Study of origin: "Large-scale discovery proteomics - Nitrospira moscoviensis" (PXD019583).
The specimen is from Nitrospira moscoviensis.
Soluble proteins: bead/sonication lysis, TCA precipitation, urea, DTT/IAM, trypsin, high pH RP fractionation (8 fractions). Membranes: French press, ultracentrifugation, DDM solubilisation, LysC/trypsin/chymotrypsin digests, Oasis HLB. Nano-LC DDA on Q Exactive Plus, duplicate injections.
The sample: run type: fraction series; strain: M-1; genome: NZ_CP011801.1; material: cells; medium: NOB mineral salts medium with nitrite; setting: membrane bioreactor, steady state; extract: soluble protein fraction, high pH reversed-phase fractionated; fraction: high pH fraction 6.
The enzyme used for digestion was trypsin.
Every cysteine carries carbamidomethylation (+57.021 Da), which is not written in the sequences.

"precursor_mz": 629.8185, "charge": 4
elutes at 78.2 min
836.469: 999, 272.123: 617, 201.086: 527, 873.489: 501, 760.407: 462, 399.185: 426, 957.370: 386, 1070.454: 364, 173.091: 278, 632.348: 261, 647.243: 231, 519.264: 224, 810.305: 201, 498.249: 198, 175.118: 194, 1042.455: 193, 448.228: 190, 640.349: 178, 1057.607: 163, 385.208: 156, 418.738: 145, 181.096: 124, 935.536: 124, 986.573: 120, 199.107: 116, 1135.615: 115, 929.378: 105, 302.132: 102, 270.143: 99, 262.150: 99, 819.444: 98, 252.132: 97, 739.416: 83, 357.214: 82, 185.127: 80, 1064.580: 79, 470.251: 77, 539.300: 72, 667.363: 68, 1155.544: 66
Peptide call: MRDEDYFLIPTAEVPVTNLHR [0.99]
Chemical formula: C112H174N30O34S
Error: -3.2 ppm
Share of listed intensity explained: 50%
Bonds covered: 13 of 20
Observed mass: 2515.245 Da
Peak assignments:
y1	175.118
internal PTA-H2O	252.132
internal PTA	270.143
internal TAE	302.132
internal PTAE	399.185
y7++	418.738
y4	539.300
y5	640.349
b5	647.243
y12++	667.363
y6	739.416
b6	810.305
y7-NH3	819.444
y7	836.469
a7	929.378
y8	935.536
b7	957.370
a8	1042.455
y9	1064.580
b8	1070.454
y10	1135.615
Apparently also in the isolation window: AEALLQLAWSR, 2+, precursor 629.35. Ions: b2 201.086, y2 262.150, b3 272.123, b4 385.208, y3 448.228, y4 519.264, y5 632.348, y6 760.407, y7 873.489, y8 986.573, y9 1057.607